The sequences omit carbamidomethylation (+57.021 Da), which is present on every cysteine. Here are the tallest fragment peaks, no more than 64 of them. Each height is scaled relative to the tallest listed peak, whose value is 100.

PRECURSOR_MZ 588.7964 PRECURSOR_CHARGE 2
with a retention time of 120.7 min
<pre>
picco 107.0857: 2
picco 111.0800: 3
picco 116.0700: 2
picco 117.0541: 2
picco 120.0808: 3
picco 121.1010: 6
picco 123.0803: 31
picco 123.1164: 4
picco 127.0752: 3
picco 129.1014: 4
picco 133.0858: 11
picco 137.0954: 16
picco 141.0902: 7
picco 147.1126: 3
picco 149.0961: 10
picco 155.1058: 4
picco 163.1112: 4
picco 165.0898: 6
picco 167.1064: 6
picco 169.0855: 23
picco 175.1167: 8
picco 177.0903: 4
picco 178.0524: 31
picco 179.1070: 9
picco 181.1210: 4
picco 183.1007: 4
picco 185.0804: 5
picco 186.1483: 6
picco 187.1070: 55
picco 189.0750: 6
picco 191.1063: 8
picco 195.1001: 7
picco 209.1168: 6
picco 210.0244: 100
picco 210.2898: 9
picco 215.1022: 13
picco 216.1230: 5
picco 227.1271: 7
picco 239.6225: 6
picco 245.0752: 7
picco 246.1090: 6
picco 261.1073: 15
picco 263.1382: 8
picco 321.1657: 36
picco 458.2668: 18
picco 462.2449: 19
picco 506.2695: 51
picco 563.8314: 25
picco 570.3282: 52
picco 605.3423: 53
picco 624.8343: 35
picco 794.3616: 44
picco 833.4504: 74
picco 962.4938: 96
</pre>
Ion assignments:
mz,ion
175.1167,y1
187.1070,a2
215.1022,b2
506.2695,y3
605.3423,y4
833.4504,y6
962.4938,y7
Sequence: DVEDLVLW(diox)R (90%)
Modifications: dioxidation on W8; Molecular formula: C52H81N13O18; Theoretical neutral mass: 1175.5823 Da; Precursor error: -3.4 ppm; Bonds covered: 5 of 8; Species: Chlamydomonas reinhardtii; Observed mass: 1175.578 Da; Order not shown by the fragments: D1-V2, D4-L5, L7-W8

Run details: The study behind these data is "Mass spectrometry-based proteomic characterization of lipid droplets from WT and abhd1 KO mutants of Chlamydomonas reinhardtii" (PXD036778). The sample comes from Chlamydomonas reinhardtii. The sample: material: isolated lipid droplets; treatment: nitrogen starvation; genotype: wild type. Digestion protease: trypsin. Instrument of acquisition: Q Exactive HF.